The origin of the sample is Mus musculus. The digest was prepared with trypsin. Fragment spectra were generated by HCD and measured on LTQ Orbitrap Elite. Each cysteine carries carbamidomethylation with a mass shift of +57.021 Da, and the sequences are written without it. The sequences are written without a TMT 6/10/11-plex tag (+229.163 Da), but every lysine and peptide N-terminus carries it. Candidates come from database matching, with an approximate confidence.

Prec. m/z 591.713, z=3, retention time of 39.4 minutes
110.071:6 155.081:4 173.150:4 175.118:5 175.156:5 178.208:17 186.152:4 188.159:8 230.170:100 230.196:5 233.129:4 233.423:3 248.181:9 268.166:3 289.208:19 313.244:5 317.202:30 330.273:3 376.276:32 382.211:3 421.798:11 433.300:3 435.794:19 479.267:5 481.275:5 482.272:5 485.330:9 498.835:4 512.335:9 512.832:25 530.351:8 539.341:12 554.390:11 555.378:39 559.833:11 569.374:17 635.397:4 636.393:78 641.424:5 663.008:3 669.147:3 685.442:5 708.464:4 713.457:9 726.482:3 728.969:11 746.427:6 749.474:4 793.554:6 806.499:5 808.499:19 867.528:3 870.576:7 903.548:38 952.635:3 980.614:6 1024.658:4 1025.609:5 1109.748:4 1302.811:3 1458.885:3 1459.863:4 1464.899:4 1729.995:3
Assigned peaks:
155.081 → int PG
230.170 → whole tag
268.166 → int PGI
289.208 → a1
317.202 → b1
376.276 → y1
435.794 → b4++
485.330 → a3
512.832 → b6++
539.341 → y2
554.390 → int PVK
569.374 → b7++
636.393 → y3
708.464 → int PVKPG
728.969 → y9++
749.474 → y4
806.499 → y5
870.576 → b4
903.548 → y6
1024.658 → b6
Proposed peptide: SPVKPGIPYK - 0.99
Modified residues: only the fixed ones; Molecular formula: C76[13C]12H144N15[15N]3O19; Intensity explained: 60%; Bond coverage: 7 of 9; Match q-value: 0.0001; Neutral mass: 1772.117 Da; Order not fixed by the main ion series: P2-K4